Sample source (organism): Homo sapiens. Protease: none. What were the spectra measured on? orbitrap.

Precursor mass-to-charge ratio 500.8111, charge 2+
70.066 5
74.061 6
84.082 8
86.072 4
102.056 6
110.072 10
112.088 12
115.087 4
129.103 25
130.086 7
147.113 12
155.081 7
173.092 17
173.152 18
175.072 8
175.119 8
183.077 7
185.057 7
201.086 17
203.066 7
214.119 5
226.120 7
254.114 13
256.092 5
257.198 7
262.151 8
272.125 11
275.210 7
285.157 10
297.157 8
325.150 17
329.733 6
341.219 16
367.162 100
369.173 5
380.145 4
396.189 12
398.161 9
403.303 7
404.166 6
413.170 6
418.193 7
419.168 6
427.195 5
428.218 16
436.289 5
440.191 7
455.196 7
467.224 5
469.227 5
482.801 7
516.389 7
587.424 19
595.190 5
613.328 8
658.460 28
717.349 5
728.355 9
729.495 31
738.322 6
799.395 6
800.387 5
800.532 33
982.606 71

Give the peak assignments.
- 84.082: imm(K-NH3)
- 102.056: a1
- 129.103: y1-H2O
- 130.086: y1-NH3
- 147.113: y1
- 173.092: a2
- 183.077: b2-H2O
- 201.086: b2
- 214.119: internal AAA
- 254.114: b3-H2O
- 257.198: y2-H2O
- 272.125: b3
- 275.210: y2
- 285.157: internal AAAA
- 325.150: b4-H2O
- 329.733: y6²⁺
- 396.189: b5-H2O
- 403.303: y3
- 436.289: y9²⁺
- 467.224: b6-H2O
- 516.389: y4
- 587.424: y5
- 658.460: y6
- 729.495: y7
- 800.532: y8

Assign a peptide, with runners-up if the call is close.
EAAAAALKKK [99%]

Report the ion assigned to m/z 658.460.
m/z: 658.460 | Ion: y6 | Description: the last 6 residues (AALKKK), charge 1+

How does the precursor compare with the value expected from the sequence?
Calc. m/z 500.8111, error 0.0 ppm.